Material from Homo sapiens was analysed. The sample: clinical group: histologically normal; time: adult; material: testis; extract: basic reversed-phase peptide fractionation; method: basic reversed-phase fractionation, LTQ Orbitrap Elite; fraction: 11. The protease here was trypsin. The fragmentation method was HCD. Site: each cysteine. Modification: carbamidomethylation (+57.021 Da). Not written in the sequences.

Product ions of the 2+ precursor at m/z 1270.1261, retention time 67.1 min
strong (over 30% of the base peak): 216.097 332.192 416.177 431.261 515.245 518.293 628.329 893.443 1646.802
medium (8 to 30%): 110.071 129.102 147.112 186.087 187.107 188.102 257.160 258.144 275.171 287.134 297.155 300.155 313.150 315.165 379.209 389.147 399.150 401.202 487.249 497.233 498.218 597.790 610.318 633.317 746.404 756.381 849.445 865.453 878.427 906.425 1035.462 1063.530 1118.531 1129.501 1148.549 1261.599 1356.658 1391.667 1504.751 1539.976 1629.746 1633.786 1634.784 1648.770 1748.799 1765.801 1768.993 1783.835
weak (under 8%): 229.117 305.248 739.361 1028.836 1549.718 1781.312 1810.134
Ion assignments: 147.112 = y1+, 275.171 = y2+, 332.192 = y3+, 431.261 = y4+, 518.293 = y5+, 633.317 = y6+, 746.404 = y7+, 906.425 = y8+, 1035.462 = y9+, 1148.549 = y10+, 1646.802 = y15+, 1783.835 = y16+, 216.097 = b2+, 287.134 = b3+, 416.177 = b4+, 515.245 = b5+, 628.329 = b6+, 756.381 = b7+, 893.443 = b8+, 1391.667 = b13+, 1504.751 = b14+, 1633.786 = b15+, 129.102 = y1-H2O+, 257.160 = y2-H2O+, 258.144 = y2-NH3+, 315.165 = y3-NH3+, 1118.531 = y20-NH3++, 399.150 = b4-NH3+, 497.233 = b5-H2O+, 498.218 = b5-NH3+, 610.318 = b6-H2O+, 739.361 = b7-NH3+, 188.102 = a2+, 487.249 = a5+, 865.453 = a8+, 1261.599 = precursor-NH3++, 186.087 = internal-GQ, 187.107 = internal-SV, 229.117 = internal-EV, 300.155 = internal-AEV, 313.150 = internal-PNT, 379.209 = internal-LQH, 389.147 = internal-CLD, 401.202 = internal-TAEV, 110.071 = Imm-H, 1634.784 = b15+ isotope
Rank 1: NTAEVLQHPNTSVLECLDSVGQK (99%)
Modified residues: only the fixed ones; Monoisotopic mass: 2538.2384 Da; Error: -0.3 ppm; Bond coverage: 17 of 22; Organism: Homo sapiens; Measured neutral mass: 2538.238 Da; Stretches of unproven order: N1-T2, P9-V13